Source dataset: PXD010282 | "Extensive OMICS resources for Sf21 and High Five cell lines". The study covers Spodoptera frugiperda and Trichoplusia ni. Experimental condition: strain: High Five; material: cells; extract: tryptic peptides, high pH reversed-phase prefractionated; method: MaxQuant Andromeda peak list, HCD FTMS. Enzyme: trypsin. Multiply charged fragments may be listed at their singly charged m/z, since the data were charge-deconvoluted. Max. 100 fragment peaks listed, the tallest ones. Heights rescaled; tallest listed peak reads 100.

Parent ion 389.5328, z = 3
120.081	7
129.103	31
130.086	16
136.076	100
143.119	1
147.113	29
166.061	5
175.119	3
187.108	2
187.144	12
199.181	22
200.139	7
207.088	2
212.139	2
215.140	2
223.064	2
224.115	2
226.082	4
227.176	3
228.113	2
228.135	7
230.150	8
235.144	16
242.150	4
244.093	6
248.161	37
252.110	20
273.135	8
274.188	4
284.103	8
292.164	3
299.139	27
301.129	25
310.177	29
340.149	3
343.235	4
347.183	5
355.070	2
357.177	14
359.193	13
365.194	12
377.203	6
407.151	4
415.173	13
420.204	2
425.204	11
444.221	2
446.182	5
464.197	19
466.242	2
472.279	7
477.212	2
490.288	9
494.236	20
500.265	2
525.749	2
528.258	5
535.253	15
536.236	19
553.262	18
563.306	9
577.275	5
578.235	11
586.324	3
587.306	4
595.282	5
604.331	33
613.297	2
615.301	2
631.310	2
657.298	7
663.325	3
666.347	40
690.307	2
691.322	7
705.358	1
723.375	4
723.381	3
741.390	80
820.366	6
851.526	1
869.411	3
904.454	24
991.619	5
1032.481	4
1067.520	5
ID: VYYHNIETK (confidence 0.99)
Modifications: none | Molecular formula: C54H79N13O16 | Mass error: -0.2 ppm
Marked peaks:
mz,ion
147.11,y1
248.16,y2
377.20,y3
490.29,y4
604.33,y5
741.39,y6
904.45,y7
1067.52,y8
129.10,y1-H2O
130.09,y1-NH3
230.15,y2-H2O
359.19,y3-H2O
472.28,y4-H2O
586.32,y5-H2O
587.31,y5-NH3
723.38,y6-H2O
444.22,y7-NH3++
525.75,y8-NH3++
235.14,a2
200.14,int NI-CO
224.12,int HN-CO
228.14,int NI
252.11,int HN
273.14,int YH-CO
301.13,int YH
357.18,int NIE
365.19,int HNI
415.17,int YHN
464.20,int YYH
494.24,int HNIE
528.26,int YHNI
578.24,int YYHN
136.08,imm Y